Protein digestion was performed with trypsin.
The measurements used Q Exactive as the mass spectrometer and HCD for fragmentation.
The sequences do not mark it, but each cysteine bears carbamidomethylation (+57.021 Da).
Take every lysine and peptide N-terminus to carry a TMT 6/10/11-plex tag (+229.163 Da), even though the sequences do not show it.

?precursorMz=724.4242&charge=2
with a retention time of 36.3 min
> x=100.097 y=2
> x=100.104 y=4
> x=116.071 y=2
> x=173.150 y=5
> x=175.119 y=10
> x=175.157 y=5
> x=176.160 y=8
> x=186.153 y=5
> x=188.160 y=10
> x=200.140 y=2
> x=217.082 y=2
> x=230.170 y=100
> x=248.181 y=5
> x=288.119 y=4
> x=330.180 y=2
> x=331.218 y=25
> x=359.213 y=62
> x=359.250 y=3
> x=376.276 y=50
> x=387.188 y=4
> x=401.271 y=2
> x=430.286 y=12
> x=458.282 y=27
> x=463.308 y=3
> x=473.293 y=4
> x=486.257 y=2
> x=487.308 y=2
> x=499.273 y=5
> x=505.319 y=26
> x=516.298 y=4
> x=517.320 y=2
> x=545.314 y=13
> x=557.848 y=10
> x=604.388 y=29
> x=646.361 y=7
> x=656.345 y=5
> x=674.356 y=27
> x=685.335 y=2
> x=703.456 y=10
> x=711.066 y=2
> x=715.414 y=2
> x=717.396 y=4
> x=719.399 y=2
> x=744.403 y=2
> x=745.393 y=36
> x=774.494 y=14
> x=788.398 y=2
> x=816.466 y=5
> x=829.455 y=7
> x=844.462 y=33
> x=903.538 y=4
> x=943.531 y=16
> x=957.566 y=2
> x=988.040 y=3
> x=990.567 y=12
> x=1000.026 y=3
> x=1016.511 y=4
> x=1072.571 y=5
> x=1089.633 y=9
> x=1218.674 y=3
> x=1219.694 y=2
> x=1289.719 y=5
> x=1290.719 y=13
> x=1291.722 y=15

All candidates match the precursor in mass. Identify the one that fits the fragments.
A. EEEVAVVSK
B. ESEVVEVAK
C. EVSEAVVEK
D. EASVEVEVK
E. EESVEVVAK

Answer C: EVSEAVVEK. Matching the b and y ions to the spectrum gives 6 for A, 7 for B, 16 for C, 9 for D and 7 for E.

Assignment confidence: firm, 99%
Assigned peaks: 376.276 y1 | 505.319 y2 | 604.388 y3 | 703.456 y4 | 774.494 y5 | 903.538 y6 | 990.567 y7 | 1089.633 y8 | 359.213 b1 | 458.282 b2 | 545.314 b3 | 674.356 b4 | 745.393 b5 | 844.462 b6 | 943.531 b7 | 1072.571 b8 | 359.250 y1-NH3 | 487.308 y2-H2O | 656.345 b4-H2O | 331.218 a1 | 430.286 a2 | 517.320 a3 | 646.361 a4 | 717.396 a5 | 816.466 a6 | 715.414 precursor-H2O++ | 217.082 internal SE | 288.119 internal SEA | 387.188 internal VSEA | 230.170 whole tag